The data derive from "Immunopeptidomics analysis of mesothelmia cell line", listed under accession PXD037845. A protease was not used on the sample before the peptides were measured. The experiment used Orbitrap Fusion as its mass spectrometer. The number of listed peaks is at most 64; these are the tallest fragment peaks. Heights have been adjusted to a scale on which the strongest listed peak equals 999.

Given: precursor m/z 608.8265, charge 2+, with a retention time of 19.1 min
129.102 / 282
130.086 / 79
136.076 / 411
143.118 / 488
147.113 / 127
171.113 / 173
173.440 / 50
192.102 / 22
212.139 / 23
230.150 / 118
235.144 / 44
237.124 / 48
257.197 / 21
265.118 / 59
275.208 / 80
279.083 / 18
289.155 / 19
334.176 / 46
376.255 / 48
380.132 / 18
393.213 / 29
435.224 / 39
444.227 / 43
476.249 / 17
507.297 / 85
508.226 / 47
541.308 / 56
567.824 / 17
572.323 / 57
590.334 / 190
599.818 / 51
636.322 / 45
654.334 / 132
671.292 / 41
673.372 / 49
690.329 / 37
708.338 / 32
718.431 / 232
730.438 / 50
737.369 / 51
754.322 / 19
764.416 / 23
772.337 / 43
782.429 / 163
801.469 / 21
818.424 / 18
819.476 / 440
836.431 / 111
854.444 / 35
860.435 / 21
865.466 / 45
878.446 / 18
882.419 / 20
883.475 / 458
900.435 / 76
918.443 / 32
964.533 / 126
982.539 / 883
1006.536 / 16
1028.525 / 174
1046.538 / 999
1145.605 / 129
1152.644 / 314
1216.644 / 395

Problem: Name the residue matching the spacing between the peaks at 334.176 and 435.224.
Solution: The gap equals 101.048 and corresponds to threonine (T), which has a residue mass of 101.048.

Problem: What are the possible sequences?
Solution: AVYTKM[Oxidation]MTKK (highly likely)

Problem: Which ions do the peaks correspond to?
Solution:
mz,ion
1046.538,y8
982.539,y8-CH4SO
143.118,a2
883.475,y7
819.476,y7-CH4SO
136.076,immonium Y
1216.644,precursor
129.102,y1-H2O
718.431,y6-CH4SO
590.334,y5-CH4SO
1028.525,y8-H2O
171.113,b2
782.429,y6
654.334,y5
1145.605,y9
147.113,y1
230.150,TK internal
507.297,y4
275.208,y2
130.086,y1-NH3
265.118,YT internal
599.818,precursor-H2O++
237.124,YT-CO internal
376.255,y3
508.226,TKM[Oxidation]M internal
334.176,b3
865.466,y7-H2O
636.322,y5-H2O
435.224,b4
393.213,YTK internal
764.416,y6-H2O
212.139,TK-H2O internal
257.197,y2-H2O
878.446,b8-CH4SO
279.083,M[Oxidation]M internal
380.132,M[Oxidation]MT internal
1006.536,b9-CH4SO

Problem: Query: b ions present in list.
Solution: b2, b3 and b4.

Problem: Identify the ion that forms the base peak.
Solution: mz=1046.538; ion=y8; description=the last 8 residues (YTKMMTKK), charge 1+